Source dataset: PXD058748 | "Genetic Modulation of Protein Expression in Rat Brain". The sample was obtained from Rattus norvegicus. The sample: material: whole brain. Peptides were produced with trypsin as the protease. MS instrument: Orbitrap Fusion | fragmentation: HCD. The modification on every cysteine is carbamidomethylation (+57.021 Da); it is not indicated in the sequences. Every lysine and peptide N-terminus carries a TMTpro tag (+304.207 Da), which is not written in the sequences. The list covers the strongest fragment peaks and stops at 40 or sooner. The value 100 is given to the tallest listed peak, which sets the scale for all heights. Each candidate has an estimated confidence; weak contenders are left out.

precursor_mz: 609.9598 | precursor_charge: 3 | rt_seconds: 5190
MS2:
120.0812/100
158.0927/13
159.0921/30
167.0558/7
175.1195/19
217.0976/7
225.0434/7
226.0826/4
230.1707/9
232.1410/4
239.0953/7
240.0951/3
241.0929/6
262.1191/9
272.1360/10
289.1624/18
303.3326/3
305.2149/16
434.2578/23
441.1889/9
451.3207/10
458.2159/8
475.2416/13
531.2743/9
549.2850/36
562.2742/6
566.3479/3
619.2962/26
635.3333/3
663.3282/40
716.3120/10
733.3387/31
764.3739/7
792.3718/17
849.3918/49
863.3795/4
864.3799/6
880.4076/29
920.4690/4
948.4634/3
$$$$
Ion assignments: 175.1195 y1 | 232.1410 y2 | 289.1624 y3 | 475.2416 y4 | 562.2742 y5 | 619.2962 y6 | 733.3387 y7 | 880.4076 y8 | 434.2578 b1 | 549.2850 b2 | 663.3282 b3 | 792.3718 b4 | 849.3918 b5 | 948.4634 b6 | 158.0927 y1-NH3 | 272.1360 y3-NH3 | 458.2159 y4-NH3 | 716.3120 y7-NH3 | 863.3795 y8-NH3 | 531.2743 b2-H2O | 635.3333 a3 | 764.3739 a4 | 920.4690 a6 | 262.1191 FN internal | 120.0812 imm. F | 159.0921 imm. W | 305.2149 tag ion
Rank 1: EDNEGVFNGSWGGR
Reliability: near certain, 99%
Close rivals: none
Mods: only the fixed ones
Molecular formula: C72[13C]7H115N21[15N]2O27
Mass error: +3.7 ppm
Backbone bonds with an ion: 13 of 13
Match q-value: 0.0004
From protein: Alpha-aminoadipic semialdehyde dehydrogenase (Aldh7a1, Q64057)
Species: Rattus norvegicus